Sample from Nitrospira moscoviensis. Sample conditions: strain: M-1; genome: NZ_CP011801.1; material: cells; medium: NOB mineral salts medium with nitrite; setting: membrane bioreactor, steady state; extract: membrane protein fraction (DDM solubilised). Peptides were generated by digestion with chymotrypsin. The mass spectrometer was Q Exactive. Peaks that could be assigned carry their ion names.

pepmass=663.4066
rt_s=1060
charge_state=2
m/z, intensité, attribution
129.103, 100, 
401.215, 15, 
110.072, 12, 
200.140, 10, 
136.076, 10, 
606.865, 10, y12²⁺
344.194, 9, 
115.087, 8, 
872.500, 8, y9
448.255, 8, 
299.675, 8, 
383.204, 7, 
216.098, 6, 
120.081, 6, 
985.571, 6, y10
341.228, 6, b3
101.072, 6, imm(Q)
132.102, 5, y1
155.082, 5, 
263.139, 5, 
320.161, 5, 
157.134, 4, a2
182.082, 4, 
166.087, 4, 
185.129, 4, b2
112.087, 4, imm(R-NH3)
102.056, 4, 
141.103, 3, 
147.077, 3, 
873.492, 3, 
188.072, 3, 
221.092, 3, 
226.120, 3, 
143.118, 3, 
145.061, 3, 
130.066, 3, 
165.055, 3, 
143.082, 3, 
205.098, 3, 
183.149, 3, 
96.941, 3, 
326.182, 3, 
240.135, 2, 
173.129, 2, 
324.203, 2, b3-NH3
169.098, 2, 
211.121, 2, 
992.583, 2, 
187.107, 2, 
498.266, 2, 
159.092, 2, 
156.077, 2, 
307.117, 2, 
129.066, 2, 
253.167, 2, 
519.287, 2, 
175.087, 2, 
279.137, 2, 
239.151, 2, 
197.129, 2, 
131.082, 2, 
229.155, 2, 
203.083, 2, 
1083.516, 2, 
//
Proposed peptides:
1) IARISAAVRAQGL (probable)
Mods: none
Chemical formula: C57H104N20O16
Share of listed intensity explained: 15%
Cleavages seen: 5 of 12
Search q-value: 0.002
Protein: Large ribosomal subunit protein bL20 (rplT, A0A0K2G7B9)
Location: 62-74
Protein's organism: Nitrospira moscoviensis
Observed mass: 1324.799 Da
Order not fixed by the main ion series: S5-G12